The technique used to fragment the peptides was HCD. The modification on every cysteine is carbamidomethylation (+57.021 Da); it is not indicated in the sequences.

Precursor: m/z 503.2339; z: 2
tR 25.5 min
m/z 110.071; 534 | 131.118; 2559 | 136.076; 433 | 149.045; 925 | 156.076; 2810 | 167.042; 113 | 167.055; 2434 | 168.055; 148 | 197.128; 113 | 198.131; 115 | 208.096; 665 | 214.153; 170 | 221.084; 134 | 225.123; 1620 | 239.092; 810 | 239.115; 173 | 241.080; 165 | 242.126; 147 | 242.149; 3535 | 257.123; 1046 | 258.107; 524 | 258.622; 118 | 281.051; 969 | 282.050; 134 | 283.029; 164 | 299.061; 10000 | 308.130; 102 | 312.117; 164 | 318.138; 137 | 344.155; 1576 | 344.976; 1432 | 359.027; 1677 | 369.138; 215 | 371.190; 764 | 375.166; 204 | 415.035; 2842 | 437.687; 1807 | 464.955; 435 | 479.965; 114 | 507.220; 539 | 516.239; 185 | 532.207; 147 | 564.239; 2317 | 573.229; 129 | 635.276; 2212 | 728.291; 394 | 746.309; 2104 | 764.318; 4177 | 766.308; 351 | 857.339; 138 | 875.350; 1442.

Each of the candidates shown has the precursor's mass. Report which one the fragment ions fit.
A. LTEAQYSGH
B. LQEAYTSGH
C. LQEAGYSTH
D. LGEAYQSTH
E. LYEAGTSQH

Candidate C.

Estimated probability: 0.99
Explained peaks:
- 764.318: y7
- 242.149: b2
- 156.076: y1
- 564.239: y5
- 635.276: y6
- 746.309: y7-H2O
- 437.687: y8-H2O++
- 225.123: b2-NH3
- 344.155: y3
- 875.350: y8-NH3
- 257.123: y2
- 371.190: b3
- 507.220: y4
- 110.071: Imm-H
- 258.107: int(QE)
- 136.076: Imm-Y
- 239.115: y2-H2O
- 214.153: a2
- 318.138: y6++